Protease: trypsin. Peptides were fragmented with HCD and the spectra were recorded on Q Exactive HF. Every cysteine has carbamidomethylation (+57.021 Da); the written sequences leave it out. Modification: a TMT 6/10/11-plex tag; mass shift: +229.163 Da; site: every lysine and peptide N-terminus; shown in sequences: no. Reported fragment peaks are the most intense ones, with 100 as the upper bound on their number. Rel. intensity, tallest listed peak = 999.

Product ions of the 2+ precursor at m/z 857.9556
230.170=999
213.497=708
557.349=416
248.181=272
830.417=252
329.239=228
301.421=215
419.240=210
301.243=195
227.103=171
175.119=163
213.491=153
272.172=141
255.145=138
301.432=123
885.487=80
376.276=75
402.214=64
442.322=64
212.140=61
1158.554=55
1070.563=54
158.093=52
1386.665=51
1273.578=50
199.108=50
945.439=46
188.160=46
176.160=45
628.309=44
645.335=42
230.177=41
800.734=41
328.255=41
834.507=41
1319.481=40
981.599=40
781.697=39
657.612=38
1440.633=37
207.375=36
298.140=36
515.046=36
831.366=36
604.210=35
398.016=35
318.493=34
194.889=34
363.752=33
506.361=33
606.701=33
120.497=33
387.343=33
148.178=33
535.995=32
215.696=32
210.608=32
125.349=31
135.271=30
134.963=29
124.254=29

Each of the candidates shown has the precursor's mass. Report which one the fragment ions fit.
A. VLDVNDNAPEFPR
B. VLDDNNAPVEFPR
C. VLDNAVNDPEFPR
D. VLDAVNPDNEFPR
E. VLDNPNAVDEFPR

VLDVNDNAPEFPR, candidate A.

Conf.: 99%
Assigned peaks: y1-NH3 158.093, y1 175.119, intact tag 230.170, y2-NH3 255.145, y2 272.172, int(APE) 298.140, a1 301.243, b1 329.239, y3-NH3 402.214, y3 419.240, b2 442.322, b3 557.349, y5-NH3 628.309, y5 645.335, y7 830.417, b6 885.487, y8 945.439, b8 1070.563, y10 1158.554, y11 1273.578, y12 1386.665